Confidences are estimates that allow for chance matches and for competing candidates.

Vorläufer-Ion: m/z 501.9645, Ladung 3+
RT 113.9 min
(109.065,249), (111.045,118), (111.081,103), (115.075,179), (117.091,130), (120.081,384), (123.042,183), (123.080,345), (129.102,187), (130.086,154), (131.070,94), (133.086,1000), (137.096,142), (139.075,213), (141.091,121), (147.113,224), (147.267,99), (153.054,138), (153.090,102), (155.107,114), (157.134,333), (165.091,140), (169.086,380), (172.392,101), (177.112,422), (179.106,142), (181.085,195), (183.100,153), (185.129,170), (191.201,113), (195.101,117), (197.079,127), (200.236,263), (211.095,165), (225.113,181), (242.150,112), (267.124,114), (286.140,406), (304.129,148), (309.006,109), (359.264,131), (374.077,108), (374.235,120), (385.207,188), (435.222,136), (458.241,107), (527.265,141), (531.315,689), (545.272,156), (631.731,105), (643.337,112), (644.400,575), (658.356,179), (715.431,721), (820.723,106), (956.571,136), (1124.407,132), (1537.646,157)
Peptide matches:
1. LSSFIGAIAIGDLVK (confidence 99%)
Molecular formula: C70H118N16O20
Monoisotopic mass: 1502.8708 Da
Explained intensity: 35%
Bond coverage: 7 of 14
Peak annotations: 147.113: y1 | 359.264: y3 | 531.315: y5 | 644.400: y6 | 715.431: y7 | 956.571: y10 | 435.222: b4 | 129.102: y1-H2O | 130.086: y1-NH3 | 658.356: b7-H2O | 242.150: int. IGA | 286.140: int. IGD | 385.207: int. GDLV | 120.081: Imm-F

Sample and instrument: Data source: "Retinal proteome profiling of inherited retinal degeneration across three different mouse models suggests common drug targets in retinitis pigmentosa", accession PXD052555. Source organism: Mus musculus. The sample: material: retina; genotype: Pde6b rd10 homozygous; health: retinitis pigmentosa model; time: postnatal day 38; setting: dark rearing to postnatal day 28, then cyclic light rearing for 9 days; sex: female. The peptides come from proteins digested with trypsin. Setup: Q Exactive, HCD.